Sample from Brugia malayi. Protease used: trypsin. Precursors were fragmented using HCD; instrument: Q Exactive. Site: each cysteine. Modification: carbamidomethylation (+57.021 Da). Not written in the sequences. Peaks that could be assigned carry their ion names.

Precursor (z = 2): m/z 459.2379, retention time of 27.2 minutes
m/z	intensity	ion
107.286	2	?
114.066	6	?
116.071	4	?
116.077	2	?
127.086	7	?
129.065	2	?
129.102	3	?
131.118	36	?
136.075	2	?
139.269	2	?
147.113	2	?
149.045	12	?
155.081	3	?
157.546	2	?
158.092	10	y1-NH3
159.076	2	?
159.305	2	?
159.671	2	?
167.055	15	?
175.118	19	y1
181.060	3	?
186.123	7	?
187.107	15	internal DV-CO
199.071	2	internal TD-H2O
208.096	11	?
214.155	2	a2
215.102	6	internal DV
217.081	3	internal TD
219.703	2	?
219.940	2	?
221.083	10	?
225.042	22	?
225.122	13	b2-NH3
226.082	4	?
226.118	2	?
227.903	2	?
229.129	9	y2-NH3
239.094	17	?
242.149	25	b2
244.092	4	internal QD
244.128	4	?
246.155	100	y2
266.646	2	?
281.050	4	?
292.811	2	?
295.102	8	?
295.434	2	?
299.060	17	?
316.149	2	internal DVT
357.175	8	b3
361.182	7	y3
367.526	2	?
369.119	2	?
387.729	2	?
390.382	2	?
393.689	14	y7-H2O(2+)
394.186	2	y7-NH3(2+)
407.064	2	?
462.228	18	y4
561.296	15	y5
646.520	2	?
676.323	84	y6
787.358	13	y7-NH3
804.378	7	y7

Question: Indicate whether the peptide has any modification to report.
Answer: Nope.

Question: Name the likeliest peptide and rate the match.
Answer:
1) LQDVTDAR | 99%

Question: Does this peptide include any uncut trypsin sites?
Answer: None were missed.